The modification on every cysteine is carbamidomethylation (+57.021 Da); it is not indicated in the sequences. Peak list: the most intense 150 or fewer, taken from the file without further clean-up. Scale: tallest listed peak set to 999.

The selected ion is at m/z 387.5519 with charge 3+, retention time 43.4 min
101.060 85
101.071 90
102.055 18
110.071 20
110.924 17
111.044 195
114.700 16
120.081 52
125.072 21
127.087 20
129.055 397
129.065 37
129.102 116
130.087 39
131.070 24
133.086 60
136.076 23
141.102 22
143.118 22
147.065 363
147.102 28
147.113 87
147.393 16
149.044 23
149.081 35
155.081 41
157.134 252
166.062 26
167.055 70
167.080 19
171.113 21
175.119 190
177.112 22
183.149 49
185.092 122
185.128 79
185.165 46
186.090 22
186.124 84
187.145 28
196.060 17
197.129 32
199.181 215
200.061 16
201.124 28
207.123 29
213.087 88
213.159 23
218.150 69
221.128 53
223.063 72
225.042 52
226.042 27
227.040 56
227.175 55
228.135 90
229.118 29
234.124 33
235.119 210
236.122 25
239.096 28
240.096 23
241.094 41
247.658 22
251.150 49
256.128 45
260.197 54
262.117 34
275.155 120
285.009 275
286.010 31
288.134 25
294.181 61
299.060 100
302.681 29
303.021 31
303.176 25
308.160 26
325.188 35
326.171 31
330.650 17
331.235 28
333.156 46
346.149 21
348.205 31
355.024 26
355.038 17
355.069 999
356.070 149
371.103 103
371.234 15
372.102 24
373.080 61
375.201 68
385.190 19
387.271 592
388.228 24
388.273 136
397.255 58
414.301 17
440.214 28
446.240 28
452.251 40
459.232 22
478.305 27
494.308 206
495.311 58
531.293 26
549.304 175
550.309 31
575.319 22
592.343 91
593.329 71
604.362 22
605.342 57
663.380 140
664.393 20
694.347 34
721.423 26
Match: DPLNVQPHLK
Assignment confidence: 0.90
Mods: none; Elemental formula: C52H85N15O15; Precursor error: -0.9 ppm; Bond coverage: 7 of 9; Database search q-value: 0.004; Protein: Dynein-1-beta heavy chain, flagellar inner arm I1 complex (DHC10, Q9MBF8); Residues: 1597-1606; Neutral mass: 1159.634 Da; Residues whose order the peaks leave open: D1-P2, V5-Q6
Interpreted peaks:
* 147.11 = y1 +K
* 260.20 = y2 +L
* 397.26 = y3 +H
* 494.31 = y4 +P
* 247.66 = y4++
* 213.09 = b2 +DP
* 326.17 = b3 +L
* 440.21 = b4 +N
* 129.10 = y1-H2O
* 130.09 = y1-NH3
* 605.34 = y5-NH3
* 303.18 = y5-NH3++
* 308.16 = b3-H2O
* 185.09 = a2
* 101.07 = immonium Q
* 110.07 = immonium H
* 495.31 = y4 iso1

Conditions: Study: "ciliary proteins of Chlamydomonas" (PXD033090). This one is from Chlamydomonas reinhardtii. enzyme=trypsin. Fragmentation: HCD; instrument: Q Exactive HF.